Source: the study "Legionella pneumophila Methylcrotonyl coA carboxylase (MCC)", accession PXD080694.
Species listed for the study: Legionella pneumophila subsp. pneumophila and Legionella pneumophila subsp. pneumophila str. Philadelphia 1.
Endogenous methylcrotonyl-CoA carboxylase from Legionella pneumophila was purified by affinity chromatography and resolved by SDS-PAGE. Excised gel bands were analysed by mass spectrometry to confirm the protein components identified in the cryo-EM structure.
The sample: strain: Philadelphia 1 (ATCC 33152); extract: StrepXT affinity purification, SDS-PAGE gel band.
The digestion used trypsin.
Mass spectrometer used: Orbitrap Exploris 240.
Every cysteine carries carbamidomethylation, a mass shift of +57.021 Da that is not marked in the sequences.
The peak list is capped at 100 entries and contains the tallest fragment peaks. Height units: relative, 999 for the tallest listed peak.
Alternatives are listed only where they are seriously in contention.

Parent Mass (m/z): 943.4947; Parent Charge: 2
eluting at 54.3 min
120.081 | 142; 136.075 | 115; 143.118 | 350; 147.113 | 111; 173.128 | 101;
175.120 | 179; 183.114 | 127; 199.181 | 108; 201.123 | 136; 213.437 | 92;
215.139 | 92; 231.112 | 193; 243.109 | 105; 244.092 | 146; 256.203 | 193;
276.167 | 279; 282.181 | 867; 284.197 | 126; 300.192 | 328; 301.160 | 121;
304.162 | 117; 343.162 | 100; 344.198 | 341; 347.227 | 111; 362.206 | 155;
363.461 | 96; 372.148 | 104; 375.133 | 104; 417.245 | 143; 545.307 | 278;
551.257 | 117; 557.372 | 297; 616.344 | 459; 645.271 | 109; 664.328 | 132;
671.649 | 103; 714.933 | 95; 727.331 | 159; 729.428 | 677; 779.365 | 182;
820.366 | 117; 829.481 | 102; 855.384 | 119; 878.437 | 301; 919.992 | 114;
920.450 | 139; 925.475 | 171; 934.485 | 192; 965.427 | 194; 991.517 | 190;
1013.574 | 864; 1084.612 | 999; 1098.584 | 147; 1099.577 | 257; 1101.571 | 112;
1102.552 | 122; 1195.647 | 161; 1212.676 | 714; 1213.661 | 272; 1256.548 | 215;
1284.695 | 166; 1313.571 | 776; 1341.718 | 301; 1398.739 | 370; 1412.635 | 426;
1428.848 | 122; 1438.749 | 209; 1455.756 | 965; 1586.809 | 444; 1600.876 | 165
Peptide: ISVMGGEQAANVLAQIT(+27.99)R
How sure: 85%
Not ruled out: none of these - 15%
PTMs: formylation on T17 | Chemical formula: C79H136N24O27S | Theoretical neutral mass: 1884.9727 Da | Error: +1.1 ppm | Intensity explained: 54% | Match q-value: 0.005 | Protein: Propionyl CoA carboxylase beta subunit (lpg1827, Q5ZUH1) | Protein positions: 442-459 | Stretches of unproven order: I1-S2, A10-V12
Identified fragments:
173.13: a2
175.12: y1
183.11: b2-H2O
201.12: b2
244.09: GGE internal
282.18: b3-H2O
284.20: VLA internal
300.19: b3
304.16: y2
375.13: MGGE internal
417.25: y3
545.31: y4
616.34: y5
729.43: y6
878.44: y17-NH3(2+)
934.49: p-H2O(2+)
1013.57: y9
1084.61: y10
1195.65: y11-NH3
1212.68: y11
1341.72: y12
1398.74: y13
1438.75: y14-NH3
1455.76: y14
1586.81: y15